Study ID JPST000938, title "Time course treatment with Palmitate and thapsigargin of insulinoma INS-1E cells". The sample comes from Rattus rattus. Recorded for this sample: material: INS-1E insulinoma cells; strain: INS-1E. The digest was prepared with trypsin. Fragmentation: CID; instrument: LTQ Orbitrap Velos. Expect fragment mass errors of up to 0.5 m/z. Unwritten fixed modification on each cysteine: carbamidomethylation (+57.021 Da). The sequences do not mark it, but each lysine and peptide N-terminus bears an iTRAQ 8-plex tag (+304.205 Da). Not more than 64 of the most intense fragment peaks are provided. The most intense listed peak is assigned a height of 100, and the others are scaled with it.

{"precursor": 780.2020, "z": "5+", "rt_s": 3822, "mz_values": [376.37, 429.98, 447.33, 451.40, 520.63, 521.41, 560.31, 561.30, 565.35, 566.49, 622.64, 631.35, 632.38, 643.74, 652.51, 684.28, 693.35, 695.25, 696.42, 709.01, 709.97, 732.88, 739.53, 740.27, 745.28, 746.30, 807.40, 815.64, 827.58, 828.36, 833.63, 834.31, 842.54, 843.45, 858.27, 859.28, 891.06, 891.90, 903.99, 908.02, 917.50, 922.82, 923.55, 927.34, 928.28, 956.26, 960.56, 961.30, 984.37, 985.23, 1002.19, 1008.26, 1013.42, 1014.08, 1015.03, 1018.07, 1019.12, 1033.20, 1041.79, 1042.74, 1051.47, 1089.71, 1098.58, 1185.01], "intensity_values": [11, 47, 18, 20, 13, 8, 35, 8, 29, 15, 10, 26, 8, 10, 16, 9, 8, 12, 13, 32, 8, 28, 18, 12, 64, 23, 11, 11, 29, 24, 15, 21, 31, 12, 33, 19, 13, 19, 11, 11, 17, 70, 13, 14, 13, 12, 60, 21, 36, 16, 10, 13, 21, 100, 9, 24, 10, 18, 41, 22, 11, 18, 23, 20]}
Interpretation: AAIANLCIGDLITAIDGEDTSSM(+15.99)THLEAQNK
Conf.: 99%
Mods: oxidation on M23; Calculated monoisotopic mass: 3895.9757 Da; Cleavages seen: 15 of 30; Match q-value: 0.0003; From protein: PDZ and LIM domain protein 1 (Pdlim1, P52944); Residues: 39-69; Order not shown by the fragments: A2-I3, G9-L11, I12-A14, G17-S22, M23-A28
Annotated peaks: 451.40 y1, 565.35 y2, 693.35 y3, 696.42 y9^2, 984.37 y15^2, 1041.79 y16^2, 1098.58 y17^2, 922.82 y23^3, 960.56 y24^3, 1014.08 y25^3, 376.37 b1, 560.31 b3, 631.35 b4, 745.28 b5, 858.27 b6, 709.01 b11^2, 908.02 b15^2, 447.33 b2 or y5^2, 1089.71 y27^3 or y17-H2O^2, 561.30 b3 13C, 632.38 b4 13C, 746.30 b5 13C, 859.28 b6 13C